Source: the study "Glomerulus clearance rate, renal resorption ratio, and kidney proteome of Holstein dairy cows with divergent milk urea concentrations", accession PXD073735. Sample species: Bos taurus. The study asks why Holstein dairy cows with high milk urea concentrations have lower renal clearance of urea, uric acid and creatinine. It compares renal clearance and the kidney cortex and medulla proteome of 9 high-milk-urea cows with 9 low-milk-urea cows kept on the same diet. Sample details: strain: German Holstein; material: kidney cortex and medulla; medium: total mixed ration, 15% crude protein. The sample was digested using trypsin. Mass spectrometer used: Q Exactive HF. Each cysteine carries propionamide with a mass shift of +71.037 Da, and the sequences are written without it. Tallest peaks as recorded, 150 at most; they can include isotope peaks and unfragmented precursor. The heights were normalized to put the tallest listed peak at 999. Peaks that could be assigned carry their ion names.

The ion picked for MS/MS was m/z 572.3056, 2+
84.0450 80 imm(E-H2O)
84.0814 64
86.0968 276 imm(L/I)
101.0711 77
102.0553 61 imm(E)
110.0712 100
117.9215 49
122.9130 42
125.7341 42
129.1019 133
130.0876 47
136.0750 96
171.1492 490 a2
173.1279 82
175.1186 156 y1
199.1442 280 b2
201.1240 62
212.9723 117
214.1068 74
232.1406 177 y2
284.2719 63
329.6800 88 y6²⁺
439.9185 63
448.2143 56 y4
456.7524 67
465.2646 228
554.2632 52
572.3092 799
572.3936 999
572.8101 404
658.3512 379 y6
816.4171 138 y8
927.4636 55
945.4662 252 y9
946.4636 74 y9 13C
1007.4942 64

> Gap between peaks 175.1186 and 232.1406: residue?
The separation is 57.0220, consistent with glycine (G) at residue mass 57.0215.

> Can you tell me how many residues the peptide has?
11 residues long.

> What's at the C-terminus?
R = arginine.

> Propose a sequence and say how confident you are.
VVEGTPLTDGR - 99%

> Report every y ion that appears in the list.
y1, y2, y4, y6, y8 and y9.

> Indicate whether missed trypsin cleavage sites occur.
None present.